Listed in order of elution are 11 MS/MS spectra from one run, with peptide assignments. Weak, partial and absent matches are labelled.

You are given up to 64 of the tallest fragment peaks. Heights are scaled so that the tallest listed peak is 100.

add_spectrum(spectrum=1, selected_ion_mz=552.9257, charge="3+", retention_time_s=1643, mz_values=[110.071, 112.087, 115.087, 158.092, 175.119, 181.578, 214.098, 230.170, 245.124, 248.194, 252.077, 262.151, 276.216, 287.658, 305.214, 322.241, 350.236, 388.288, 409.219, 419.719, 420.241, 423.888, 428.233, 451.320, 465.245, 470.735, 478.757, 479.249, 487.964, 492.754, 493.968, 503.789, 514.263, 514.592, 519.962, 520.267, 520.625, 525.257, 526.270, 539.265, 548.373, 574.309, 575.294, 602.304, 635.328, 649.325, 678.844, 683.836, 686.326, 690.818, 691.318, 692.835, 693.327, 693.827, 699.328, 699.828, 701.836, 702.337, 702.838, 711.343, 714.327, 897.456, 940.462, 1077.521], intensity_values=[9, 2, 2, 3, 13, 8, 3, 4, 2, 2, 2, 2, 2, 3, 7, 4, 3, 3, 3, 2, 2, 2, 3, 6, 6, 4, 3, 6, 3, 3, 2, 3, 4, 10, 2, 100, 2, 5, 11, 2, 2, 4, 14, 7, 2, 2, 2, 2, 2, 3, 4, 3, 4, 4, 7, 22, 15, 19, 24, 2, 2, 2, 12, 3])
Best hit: (tmtpro)-C(cam)HPREPS(ph)FSR (99%)
Peak assignments: {"immonium H": 110.071, "immonium R-NH3": 112.087, "y1-NH3": 158.092, "y1": 175.119, "y2-NH3": 245.124, "y2": 262.151, "intact tag": 305.214, "y3": 409.219, "b4-NH3++": 419.719, "b4++": 428.233, "b1": 465.245, "y8-H3PO4++": 479.249, "b5++": 492.754, "precursor-H3PO4+++": 520.267, "a2": 574.309, "y5-H3PO4": 575.294, "b2": 602.304, "b8-H3PO4++": 649.325, "b9-H3PO4++": 692.835}

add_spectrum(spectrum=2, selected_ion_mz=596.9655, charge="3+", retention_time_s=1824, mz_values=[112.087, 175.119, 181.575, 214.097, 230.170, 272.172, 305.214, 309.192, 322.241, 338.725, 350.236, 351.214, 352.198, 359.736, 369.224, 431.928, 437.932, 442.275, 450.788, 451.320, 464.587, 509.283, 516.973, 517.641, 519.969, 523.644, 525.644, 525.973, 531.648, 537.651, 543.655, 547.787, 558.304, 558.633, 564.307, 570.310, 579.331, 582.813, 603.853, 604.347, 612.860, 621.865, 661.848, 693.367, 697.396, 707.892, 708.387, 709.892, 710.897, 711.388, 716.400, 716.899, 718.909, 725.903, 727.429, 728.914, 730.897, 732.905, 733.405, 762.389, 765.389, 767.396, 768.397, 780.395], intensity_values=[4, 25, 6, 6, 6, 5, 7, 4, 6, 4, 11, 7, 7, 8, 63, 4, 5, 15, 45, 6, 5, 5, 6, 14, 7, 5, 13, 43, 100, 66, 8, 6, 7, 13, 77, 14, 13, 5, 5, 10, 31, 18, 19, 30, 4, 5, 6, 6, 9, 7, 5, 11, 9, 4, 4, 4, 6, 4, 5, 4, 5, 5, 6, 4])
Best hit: (tmtpro)-TRRLS(ph)PSAS(ph)PPR (70%); alternatively (tmtpro)-TRRLS(ph)PS(ph)ASPPR (15%); alternatively (tmtpro)-T(ph)RRLSPSAS(ph)PPR (15%)
The doubt is over which residue is modified.
Peak assignments, assuming the first: {"immonium R-NH3": 112.087, "y1": 175.119, "y2": 272.172, "intact tag": 305.214, "y3-H2O": 351.214, "y3-NH3": 352.198, "b3++": 359.736, "y3": 369.224, "b5-H3PO4++": 450.788, "y5-H3PO4": 509.283, "precursor-H3PO4+++": 564.307, "b7-H2O++": 582.813, "b9-H3PO4++": 661.848, "y7-H3PO4": 693.367}

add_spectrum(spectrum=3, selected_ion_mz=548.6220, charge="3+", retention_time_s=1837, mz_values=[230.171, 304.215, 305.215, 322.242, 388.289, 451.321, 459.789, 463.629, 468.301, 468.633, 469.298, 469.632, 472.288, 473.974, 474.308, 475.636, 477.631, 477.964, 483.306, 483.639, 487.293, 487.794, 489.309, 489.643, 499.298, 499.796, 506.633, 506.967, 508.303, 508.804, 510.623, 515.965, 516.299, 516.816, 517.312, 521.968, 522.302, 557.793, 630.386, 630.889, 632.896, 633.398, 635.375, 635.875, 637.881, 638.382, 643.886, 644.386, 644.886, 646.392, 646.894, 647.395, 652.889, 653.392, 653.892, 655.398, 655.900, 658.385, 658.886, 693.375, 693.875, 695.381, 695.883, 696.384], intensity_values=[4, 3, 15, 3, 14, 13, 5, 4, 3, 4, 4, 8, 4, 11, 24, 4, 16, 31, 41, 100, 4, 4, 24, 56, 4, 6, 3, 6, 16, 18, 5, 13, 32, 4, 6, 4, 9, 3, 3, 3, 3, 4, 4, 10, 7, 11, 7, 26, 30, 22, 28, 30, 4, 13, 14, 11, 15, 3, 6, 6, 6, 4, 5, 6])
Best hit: (tmtpro)-S(ph)RS(ph)LERK(tmtpro) (90%)
Peak assignments: {"y2++": 304.215, "intact tag": 305.215, "y1": 451.321, "y5-H3PO4++": 459.789, "precursor-H3PO4+++": 515.965}

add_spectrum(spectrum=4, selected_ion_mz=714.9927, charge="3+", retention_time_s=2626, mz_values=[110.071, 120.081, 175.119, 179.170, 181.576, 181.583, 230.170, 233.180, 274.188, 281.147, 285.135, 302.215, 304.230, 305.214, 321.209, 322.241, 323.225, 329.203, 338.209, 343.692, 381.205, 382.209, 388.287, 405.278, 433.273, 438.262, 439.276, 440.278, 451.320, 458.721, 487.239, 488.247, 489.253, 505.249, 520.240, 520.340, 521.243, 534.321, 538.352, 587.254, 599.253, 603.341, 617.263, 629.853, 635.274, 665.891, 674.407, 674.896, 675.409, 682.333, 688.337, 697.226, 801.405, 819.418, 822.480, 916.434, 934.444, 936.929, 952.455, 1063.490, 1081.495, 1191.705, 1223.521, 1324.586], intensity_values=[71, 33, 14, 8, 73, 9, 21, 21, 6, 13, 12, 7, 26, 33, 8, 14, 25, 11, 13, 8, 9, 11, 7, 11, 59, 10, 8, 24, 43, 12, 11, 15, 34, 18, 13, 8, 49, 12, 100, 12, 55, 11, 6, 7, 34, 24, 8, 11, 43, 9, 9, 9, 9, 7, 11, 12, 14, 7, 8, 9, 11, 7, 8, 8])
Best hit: (tmtpro)-QTS(ph)TDDEC(cam)FHSK(tmtpro) (85%); alternatively (tmtpro)-QTST(ph)DDEC(cam)FHSK(tmtpro) (15%)
The doubt is over which residue is modified.
Peak assignments, assuming the first: {"immonium H": 110.071, "immonium F": 120.081, "intact tag": 305.214, "y3-H2O++": 329.203, "y3++": 338.209, "a1": 405.278, "b1": 433.273, "y1": 451.320, "y2-H2O": 520.340, "b2": 534.321, "y2": 538.352, "b3-H3PO4": 603.341, "y3": 675.409, "precursor-H3PO4+++": 682.333, "b5-H3PO4": 819.418, "y4": 822.480, "b6-H3PO4": 934.444, "b7-H3PO4": 1063.490, "b8-H3PO4": 1223.521, "y8-NH3": 1324.586}

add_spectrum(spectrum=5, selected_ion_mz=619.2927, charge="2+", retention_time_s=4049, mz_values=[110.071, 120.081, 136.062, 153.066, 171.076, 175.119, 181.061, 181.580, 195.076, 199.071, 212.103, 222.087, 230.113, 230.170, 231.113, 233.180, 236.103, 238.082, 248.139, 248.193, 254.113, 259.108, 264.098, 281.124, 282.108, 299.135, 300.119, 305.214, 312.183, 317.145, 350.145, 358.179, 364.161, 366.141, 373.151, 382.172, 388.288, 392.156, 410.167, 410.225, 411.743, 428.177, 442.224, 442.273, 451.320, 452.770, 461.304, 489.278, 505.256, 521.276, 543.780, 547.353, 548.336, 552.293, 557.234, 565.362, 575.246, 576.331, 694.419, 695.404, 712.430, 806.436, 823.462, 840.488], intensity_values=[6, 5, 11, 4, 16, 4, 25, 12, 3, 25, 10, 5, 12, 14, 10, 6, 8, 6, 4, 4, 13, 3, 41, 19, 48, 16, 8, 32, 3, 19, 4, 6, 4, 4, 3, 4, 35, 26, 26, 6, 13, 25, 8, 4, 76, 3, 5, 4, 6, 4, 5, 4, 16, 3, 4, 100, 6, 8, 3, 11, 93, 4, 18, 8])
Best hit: (ac)-S(ph)STQFNK(tmtpro) (50%); alternatively (ac)-SS(ph)TQFNK(tmtpro) (40%); alternatively (ac)-SST(ph)QFNK(tmtpro) (5%)
The doubt is over which residue is modified.
Peak assignments, assuming the first: {"immonium F": 120.081, "b2-H3PO4": 199.071, "int(TQ-H2O)": 212.103, "int(TQ)": 230.113, "int(STQ-H2O)": 299.135, "b3-H3PO4": 300.119, "intact tag": 305.214, "int(STQ)": 317.145, "b4-H3PO4": 428.177, "y1": 451.320, "y2-H2O": 547.353, "y2-NH3": 548.336, "y2": 565.362, "b5-H3PO4": 575.246, "y3-H2O": 694.419, "y3-NH3": 695.404, "y3": 712.430, "y4-NH3": 823.462, "y4": 840.488}

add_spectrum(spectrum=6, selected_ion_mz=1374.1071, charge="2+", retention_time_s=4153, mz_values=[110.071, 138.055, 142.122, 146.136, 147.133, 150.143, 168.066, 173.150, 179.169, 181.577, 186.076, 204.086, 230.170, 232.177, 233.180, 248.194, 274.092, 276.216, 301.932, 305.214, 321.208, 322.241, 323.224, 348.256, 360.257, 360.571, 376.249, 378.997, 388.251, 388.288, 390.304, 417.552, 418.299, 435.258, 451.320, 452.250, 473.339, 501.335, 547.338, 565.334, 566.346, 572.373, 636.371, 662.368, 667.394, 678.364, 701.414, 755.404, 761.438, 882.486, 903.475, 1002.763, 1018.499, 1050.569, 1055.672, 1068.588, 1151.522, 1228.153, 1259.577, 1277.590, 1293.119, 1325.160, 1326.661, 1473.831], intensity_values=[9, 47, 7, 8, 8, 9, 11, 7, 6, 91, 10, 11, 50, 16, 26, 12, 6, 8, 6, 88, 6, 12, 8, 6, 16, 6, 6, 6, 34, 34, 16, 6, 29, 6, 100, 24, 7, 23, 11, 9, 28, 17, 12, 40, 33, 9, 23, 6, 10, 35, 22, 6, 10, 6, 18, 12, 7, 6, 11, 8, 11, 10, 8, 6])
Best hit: (tmtpro)-M(ox)LAES(ph)DDSGDEESVSQTDK(tmtpro) (80%); alternatively (tmtpro)-M(ox)LAESDDS(ph)GDEESVSQTDK(tmtpro) (20%)
The doubt is over which residue is modified.
Peak assignments, assuming the first: {"intact tag": 305.214, "y1": 451.320, "b1": 452.250, "b2-CH4SO": 501.335, "b2": 565.334, "y2": 566.346, "b3-CH4SO": 572.373, "b3": 636.371, "y3": 667.394, "b4-CH4SO": 701.414, "y5": 882.486, "y7-H2O": 1050.569, "y7": 1068.588, "b8-H3PO4": 1151.522, "y9": 1326.661}

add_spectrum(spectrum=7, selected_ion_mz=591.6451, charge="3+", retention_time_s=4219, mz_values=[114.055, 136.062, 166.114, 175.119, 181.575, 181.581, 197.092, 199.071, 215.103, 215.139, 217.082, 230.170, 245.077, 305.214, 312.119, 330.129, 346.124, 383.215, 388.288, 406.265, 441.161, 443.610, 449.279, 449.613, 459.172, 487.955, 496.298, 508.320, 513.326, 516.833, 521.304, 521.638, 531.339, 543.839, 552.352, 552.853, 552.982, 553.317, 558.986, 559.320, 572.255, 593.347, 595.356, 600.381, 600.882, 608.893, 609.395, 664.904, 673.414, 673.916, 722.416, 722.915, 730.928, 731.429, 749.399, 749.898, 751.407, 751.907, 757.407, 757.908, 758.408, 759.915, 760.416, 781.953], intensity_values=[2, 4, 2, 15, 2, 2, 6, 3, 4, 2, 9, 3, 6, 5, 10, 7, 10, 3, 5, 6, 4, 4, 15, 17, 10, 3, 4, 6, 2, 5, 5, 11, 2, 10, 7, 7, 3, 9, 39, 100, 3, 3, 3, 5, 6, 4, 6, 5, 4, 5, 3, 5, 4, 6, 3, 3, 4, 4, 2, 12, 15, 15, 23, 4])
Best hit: (ac)-ATDELASK(tmtpro)LS(ph)RR (50%); alternatively (ac)-ATDELAS(ph)K(tmtpro)LSRR (50%)
The doubt is over which residue is modified.
Peak assignments, assuming the first: {"b1": 114.055, "y2++": 166.114, "y1": 175.119, "b2-H2O": 197.092, "b2": 215.103, "intact tag": 305.214, "b3-H2O": 312.119, "b3": 330.129, "int(TDE)": 346.124, "b4-H2O": 441.161, "b4": 459.172, "y4-H3PO4": 513.326, "y6-H3PO4++": 516.833, "y7-H3PO4++": 552.352, "y7-H3PO4++ iso1": 552.853, "precursor-H3PO4+++": 558.986, "b5": 572.255, "y8-H3PO4++": 608.893, "y8-H3PO4++ iso1": 609.395, "y9-H3PO4++": 673.414, "y9-H3PO4++ iso1": 673.916, "y10-H3PO4++": 730.928, "y10-H3PO4++ iso1": 731.429}

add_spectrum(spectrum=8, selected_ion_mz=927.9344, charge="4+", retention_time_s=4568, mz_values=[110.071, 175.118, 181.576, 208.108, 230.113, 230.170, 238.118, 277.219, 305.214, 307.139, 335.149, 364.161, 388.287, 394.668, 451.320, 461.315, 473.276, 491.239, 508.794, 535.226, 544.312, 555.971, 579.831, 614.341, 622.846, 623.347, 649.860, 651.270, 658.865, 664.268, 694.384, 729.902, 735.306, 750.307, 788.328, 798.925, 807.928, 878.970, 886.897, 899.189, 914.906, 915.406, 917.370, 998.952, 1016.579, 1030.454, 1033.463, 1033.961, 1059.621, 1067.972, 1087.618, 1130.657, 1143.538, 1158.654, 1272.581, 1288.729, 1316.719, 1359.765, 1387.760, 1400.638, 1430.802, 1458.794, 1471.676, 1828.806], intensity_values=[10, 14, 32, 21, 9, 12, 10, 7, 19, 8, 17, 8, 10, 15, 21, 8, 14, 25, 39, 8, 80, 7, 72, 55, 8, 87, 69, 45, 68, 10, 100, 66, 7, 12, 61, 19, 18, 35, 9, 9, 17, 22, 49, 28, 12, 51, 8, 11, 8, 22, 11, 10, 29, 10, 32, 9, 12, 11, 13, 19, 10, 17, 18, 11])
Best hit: (tmtpro)-RPAASSAAAASAAASS(ph)PAGGGGEAQELLEHC(cam)GVC(cam)R (95%)
Peak assignments: {"immonium H": 110.071, "y1": 175.118, "int(AAS)": 230.113, "intact tag": 305.214, "y2": 335.149, "y6++": 394.668, "b1": 461.315, "b7++": 473.276, "y4": 491.239, "b8++": 508.794, "b9++": 544.312, "b10++": 579.831, "b11-H2O++": 614.341, "b11++": 623.347, "b12-H2O++": 649.860, "y5": 651.270, "b12++": 658.865, "b13++": 694.384, "b14++": 729.902, "y6": 788.328, "b16-H3PO4++": 807.928, "y17++": 914.906, "y17++ iso1": 915.406, "y7": 917.370, "y19++": 998.952, "b8": 1016.579, "y8": 1030.454, "y20-H3PO4++": 1033.463, "y20-H3PO4++ iso1": 1033.961, "a9": 1059.621, "b9": 1087.618, "a10": 1130.657, "y9": 1143.538, "b10": 1158.654, "y10": 1272.581, "a12": 1288.729, "b12": 1316.719, "a13": 1359.765, "b13": 1387.760, "y11": 1400.638, "a14": 1430.802, "b14": 1458.794, "y12": 1471.676, "y17": 1828.806}

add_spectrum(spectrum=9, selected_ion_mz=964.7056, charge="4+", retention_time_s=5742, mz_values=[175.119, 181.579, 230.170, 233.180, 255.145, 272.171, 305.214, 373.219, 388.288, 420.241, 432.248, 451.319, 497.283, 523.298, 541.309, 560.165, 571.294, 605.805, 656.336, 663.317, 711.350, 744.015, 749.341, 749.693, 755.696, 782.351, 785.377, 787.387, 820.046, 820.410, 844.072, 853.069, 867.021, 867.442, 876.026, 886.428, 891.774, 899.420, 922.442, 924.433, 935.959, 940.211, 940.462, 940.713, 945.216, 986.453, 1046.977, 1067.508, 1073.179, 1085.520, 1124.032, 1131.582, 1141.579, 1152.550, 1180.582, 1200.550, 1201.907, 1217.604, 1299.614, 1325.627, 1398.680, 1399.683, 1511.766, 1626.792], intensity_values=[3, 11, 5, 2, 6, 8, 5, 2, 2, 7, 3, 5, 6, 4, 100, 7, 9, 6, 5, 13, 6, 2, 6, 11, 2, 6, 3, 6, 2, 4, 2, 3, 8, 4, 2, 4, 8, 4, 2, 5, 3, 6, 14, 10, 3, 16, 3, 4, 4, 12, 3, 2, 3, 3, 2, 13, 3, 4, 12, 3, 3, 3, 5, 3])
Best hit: (tmtpro)-DSLSRYDS(ph)DGDK(tmtpro)SDDLVVDVSNEDPATPR (99%)
Peak assignments: {"y1": 175.119, "y2-NH3": 255.145, "y2": 272.171, "intact tag": 305.214, "y3": 373.219, "b1": 420.241, "b5++": 432.248, "y5-H2O": 523.298, "y5": 541.309, "b7++": 571.294, "b8-H3PO4++": 605.805, "y6": 656.336, "b9-H3PO4++": 663.317, "b14+++": 744.015, "b11-H3PO4++": 749.341, "b15+++": 782.351, "y7": 785.377, "b16+++": 820.046, "b17+++": 853.069, "y8": 899.420, "b19+++": 924.433, "precursor-H3PO4++++": 940.211, "precursor-H3PO4++++ iso1": 940.462, "precursor-H3PO4++++ iso2": 940.713, "y9": 986.453, "y10": 1085.520, "b15-H3PO4++": 1124.032, "b7": 1141.579, "b16-H3PO4++": 1180.582, "y11": 1200.550, "y12": 1299.614, "b9-H3PO4": 1325.627, "y13": 1398.680, "y13 iso1": 1399.683, "y14": 1511.766, "y15": 1626.792}

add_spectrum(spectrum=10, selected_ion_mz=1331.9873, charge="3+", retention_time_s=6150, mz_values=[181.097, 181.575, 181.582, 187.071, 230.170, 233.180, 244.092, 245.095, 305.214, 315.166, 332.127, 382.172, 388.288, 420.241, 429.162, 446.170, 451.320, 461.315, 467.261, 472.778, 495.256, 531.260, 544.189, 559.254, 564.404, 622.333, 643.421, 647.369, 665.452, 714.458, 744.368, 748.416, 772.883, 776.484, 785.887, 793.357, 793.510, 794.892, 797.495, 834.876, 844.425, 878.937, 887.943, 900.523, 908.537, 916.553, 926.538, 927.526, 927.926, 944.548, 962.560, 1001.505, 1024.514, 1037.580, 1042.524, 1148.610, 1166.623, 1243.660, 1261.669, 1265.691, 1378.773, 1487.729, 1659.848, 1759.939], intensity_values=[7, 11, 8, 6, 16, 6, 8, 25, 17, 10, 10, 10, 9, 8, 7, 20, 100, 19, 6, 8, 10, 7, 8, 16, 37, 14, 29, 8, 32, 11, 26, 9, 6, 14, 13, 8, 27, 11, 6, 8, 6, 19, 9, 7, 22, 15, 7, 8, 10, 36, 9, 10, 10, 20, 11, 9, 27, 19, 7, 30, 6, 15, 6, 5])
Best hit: (tmtpro)-RLS(ph)ATEPSDEDTVSLNAPM(ox)SNIVEEDQTIK(tmtpro) (90%); alternatively (tmtpro)-RLSAT(ph)EPSDEDTVSLNAPM(ox)SNIVEEDQTIK(tmtpro) (5%)
The doubt is over which residue is modified.
Peak assignments, assuming the first: {"int(DQ)": 244.092, "int(PM(ox))": 245.095, "intact tag": 305.214, "int(SLN)": 315.166, "int(PM(ox)S)": 332.127, "int(EPSD)": 429.162, "int(PM(ox)SN)": 446.170, "y1": 451.320, "b1": 461.315, "b6-H3PO4++": 472.778, "int(PSDED)": 544.189, "int(PM(ox)SNI)": 559.254, "y2": 564.404, "b9-H3PO4++": 622.333, "b3-H3PO4": 643.421, "y3": 665.452, "b4-H3PO4": 714.458, "b11-H3PO4++": 744.368, "y4-NH3": 776.484, "b11++": 793.357, "y4": 793.510, "b12-H3PO4++": 794.892, "b12-H2O++": 834.876, "b13-H3PO4++": 844.425, "b14-H3PO4++": 887.943, "y5": 908.537, "b14-H2O++": 927.926, "b6-H3PO4": 944.548, "b16-H3PO4++": 1001.505, "b6-H2O": 1024.514, "y6": 1037.580, "b6": 1042.524, "y7-H2O": 1148.610, "y7": 1166.623, "b9-H3PO4": 1243.660, "y8": 1265.691, "y9": 1378.773, "b11-H3PO4": 1487.729, "y13-CH4SO": 1759.939}

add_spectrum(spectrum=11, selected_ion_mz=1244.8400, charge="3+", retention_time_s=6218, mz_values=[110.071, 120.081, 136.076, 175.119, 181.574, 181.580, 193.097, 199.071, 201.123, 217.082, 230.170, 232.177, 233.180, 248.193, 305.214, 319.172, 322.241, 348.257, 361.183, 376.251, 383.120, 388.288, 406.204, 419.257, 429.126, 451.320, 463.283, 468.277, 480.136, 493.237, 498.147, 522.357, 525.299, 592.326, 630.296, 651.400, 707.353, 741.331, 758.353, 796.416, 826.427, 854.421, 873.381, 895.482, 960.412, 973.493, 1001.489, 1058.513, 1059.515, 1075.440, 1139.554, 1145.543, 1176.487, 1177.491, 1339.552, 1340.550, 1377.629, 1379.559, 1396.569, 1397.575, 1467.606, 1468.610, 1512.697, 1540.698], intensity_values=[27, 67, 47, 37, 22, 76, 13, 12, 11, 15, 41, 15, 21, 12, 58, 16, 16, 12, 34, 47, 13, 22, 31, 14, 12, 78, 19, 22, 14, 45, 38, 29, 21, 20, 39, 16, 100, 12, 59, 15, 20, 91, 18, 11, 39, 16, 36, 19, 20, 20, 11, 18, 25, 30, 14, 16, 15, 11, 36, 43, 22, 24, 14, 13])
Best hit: (tmtpro)-ASEDFFGSS(ph)SGYSSEDDLAGYTDSDQHSSGSR (30%); alternatively (tmtpro)-ASEDFFGSSS(ph)GYSSEDDLAGYTDSDQHSSGSR (25%); alternatively (tmtpro)-ASEDFFGSSSGYS(ph)SEDDLAGYTDSDQHSSGSR (20%); alternatively (tmtpro)-ASEDFFGSSSGYSS(ph)EDDLAGYTDSDQHSSGSR (20%)
The doubt is over which residue is modified.
Peak assignments, assuming the first: {"immonium H": 110.071, "immonium F": 120.081, "immonium Y": 136.076, "y1": 175.119, "int(SE-H2O)": 199.071, "int(SE)": 217.082, "intact tag": 305.214, "y3": 319.172, "a1": 348.257, "b1": 376.251, "y4": 406.204, "b2": 463.283, "y5": 493.237, "b3": 592.326, "y6": 630.296, "b4": 707.353, "y7-NH3": 741.331, "y7": 758.353, "a5": 826.427, "b5": 854.421, "y8": 873.381, "y9": 960.412, "a6": 973.493, "b6": 1001.489, "b7": 1058.513, "b7 iso1": 1059.515, "y10": 1075.440, "b8": 1145.543, "y11": 1176.487, "y11 iso1": 1177.491, "y12": 1339.552, "y12 iso1": 1340.550, "y13": 1396.569, "y13 iso1": 1397.575, "y14": 1467.606, "y14 iso1": 1468.610}

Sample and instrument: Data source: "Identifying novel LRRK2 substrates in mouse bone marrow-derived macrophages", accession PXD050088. Sample species: Mus musculus. The study asks how the Parkinson's disease-linked LRRK2 G2019S variant, and a kinase-dead D1994A mutant, change LRRK2 substrate phosphorylation in mouse bone marrow-derived macrophages after lysosomal damage. Wild-type and mutant macrophages, untreated or treated with LLOMe, were compared by TMTpro 16-plex proteomics and phosphoproteomics with four replicates per condition. Digestion enzyme: trypsin. How were the spectra acquired? On Orbitrap Eclipse, using HCD.